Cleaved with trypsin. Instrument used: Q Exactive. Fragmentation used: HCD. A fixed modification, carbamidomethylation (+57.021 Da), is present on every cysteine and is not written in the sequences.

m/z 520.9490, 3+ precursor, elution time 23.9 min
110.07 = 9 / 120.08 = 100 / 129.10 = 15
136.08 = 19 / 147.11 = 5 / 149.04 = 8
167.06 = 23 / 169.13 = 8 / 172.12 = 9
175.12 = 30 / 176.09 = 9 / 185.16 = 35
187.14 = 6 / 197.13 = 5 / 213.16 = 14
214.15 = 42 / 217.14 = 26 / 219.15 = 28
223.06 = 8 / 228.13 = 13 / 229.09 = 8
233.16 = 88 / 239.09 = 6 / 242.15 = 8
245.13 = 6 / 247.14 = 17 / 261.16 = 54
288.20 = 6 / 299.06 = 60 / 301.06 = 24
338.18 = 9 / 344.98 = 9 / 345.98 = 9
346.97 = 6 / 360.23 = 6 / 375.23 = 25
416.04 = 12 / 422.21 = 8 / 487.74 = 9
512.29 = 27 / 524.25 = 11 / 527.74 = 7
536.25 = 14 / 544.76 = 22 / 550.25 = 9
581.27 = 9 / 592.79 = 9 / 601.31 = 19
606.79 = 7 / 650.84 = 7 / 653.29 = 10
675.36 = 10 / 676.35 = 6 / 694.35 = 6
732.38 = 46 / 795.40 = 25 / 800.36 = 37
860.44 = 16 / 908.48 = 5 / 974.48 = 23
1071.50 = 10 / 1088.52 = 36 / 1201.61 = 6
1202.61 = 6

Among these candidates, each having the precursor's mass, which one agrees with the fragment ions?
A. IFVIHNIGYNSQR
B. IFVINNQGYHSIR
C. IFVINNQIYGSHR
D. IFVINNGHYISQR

Choice B, IFVINNQGYHSIR. b and y ions matched: 8 for A, 17 for B, 12 for C and 11 for D.

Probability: 0.99
Fragment assignments:
mz,ion
120.08,imm(F)
233.16,a(2)
261.16,b(2)
732.38,y(6)
1088.52,y(9)
185.16,internal VI-28
175.12,y(1)
219.15,internal FV-28
512.29,y(4)
375.23,y(3)
974.48,y(8)
544.76,y(9)^2
136.08,imm(Y)
601.31,y(10)^2
247.14,internal FV
860.44,y(7)
536.25,y(9)-17^2
213.16,internal VI
228.13,internal IN
675.36,y(5)
1071.50,y(9)-17
592.79,y(10)-17^2
487.74,y(8)^2
110.07,imm(H)
338.18,y(5)^2
229.09,internal NN
422.21,y(7)-17^2
650.84,y(11)^2
288.20,y(2)
1202.61,y(10) iso1
1201.61,y(10)
360.23,b(3)